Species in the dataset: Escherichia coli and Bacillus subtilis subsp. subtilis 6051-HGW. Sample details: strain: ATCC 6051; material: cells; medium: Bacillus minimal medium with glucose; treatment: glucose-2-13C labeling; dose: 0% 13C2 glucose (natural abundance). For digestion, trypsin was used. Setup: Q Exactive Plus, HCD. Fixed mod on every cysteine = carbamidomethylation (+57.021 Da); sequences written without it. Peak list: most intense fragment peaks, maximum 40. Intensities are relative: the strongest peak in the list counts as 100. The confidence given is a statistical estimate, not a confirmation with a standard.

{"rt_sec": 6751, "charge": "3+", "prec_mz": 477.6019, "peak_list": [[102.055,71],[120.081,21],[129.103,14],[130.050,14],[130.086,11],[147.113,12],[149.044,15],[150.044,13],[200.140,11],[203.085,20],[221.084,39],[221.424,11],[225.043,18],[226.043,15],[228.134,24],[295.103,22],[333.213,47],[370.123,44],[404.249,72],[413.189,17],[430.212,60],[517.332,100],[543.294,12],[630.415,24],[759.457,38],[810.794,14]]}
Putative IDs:
1. MALNIEEIIASVK: firm, 99%
PTMs: none
Formula: C63H111N15O20S
Monoisotopic mass: 1429.7851 Da
Backbone bonds with an ion: 9 of 12
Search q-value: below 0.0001
Protein match: Large ribosomal subunit protein bL12 (rplL, P02394)
Protein's organism: Bacillus subtilis
Precursor neutral mass: 1429.784 Da
What each peak is:
immonium E	102.055
y1-H2O+	129.103
y1-NH3+	130.086
y1+	147.113
int LN-CO	200.140
b2+	203.085
int LN	228.134
y3+	333.213
y4+	404.249
b4+	430.212
y5+	517.332
b5+	543.294
y6+	630.415
y7+	759.457